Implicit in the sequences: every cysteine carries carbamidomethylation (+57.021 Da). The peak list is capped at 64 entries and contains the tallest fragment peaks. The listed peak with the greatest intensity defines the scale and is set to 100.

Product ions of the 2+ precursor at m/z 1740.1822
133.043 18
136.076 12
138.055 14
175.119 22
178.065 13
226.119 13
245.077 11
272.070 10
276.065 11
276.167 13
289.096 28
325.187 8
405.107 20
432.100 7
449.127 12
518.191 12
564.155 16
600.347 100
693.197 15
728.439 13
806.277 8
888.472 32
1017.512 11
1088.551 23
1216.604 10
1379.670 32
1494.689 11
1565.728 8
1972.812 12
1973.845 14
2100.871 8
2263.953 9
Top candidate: CQCDELCSYYQSCCADYQAECKPQVTR, firm, 99%
Formula: C139H211N41O52S6
Share of listed intensity explained: 93%
Cleavages seen: 19 of 26
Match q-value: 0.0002
Protein: Vitronectin (VTN, F6V881)
Organism: Equus caballus
Precursor neutral mass: 3478.350 Da
Order not shown by the fragments: C1-Q2, C7-Y9, S12-C14, P23-V25
Explained peaks: 133.04 (a1), 136.08 (immonium Y), 175.12 (y1), 226.12 (PQ internal), 245.08 (DE internal), 272.07 (b2-NH3), 276.07 (CD internal), 276.17 (y2), 289.10 (b2), 325.19 (PQV internal), 405.11 (CDE internal), 432.10 (b3-NH3), 449.13 (b3), 518.19 (CDEL internal), 564.16 (b4), 600.35 (y5), 693.20 (b5), 728.44 (y6), 806.28 (b6), 888.47 (y7), 1017.51 (y8), 1088.55 (y9), 1216.60 (y10), 1379.67 (y11), 1494.69 (y12), 1565.73 (y13), 1972.81 (y16), 2100.87 (y17), 2263.95 (y18)

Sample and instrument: The specimen is from Equus caballus. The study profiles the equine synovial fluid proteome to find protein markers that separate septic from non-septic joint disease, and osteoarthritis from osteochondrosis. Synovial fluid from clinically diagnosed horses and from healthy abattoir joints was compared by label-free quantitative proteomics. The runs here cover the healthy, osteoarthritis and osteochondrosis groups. Sample conditions: material: synovial fluid; health: osteochondrosis; extract: ProteoMiner low-abundance protein enrichment, on-bead tryptic digest. The peptides result from digestion with trypsin. Measurements were performed with Q Exactive as the instrument.